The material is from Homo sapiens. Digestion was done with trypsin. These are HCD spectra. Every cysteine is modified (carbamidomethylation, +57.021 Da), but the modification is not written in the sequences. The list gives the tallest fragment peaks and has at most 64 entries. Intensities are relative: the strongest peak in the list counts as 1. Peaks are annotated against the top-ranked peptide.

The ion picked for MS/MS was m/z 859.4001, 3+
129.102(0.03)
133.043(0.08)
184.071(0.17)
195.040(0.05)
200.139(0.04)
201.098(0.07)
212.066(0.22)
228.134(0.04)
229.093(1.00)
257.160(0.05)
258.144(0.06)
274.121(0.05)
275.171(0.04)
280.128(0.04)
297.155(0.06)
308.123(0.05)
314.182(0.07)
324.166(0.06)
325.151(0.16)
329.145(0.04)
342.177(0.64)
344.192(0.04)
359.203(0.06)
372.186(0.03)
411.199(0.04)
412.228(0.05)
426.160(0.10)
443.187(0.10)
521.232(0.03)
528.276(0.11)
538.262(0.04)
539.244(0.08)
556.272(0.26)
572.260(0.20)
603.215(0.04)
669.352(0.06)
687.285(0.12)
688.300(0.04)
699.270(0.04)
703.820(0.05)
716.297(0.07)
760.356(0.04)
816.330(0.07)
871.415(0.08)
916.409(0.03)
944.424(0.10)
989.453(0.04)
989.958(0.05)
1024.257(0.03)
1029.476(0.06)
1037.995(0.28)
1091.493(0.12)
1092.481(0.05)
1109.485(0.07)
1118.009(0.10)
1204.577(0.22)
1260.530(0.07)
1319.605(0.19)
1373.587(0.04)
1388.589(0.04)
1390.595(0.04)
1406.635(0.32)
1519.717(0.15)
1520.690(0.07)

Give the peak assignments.
275.171  y2 +QK
412.228  y3 +H
572.260  y4 +C
687.285  y5 +D
816.330  y6 +E
944.424  y7 +K
1091.493  y8 +F
1204.577  y9 +L
1319.605  y10 +N(deam)
1406.635  y11 +S
703.820  y11^2
1519.717  y12 +I
760.356  y12^2
1037.995  y18^2
1118.009  y19^2 +C
229.093  b2 +NN
342.177  b3 +L
129.102  y1-H2O
257.160  y2-H2O
258.144  y2-NH3
1029.476  y18-NH3^2
212.066  b2-NH3
324.166  b3-H2O
325.151  b3-NH3
201.098  a2
314.182  a3
200.139  int NL-CO
228.134  int NL
274.121  int LC
329.145  int PSGS
372.186  int GSNI
443.187  int PSGSN
556.272  int PSGSNI
133.043  imm. C(cam)

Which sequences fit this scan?
NNLCPSGSNIISN(deam)LFKEDCHQK
Confidence: confident, 99%

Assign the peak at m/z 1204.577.
m/z 1204.577 is due to y9, that is, the last 9 residues (LFKEDCHQK), charge 1+.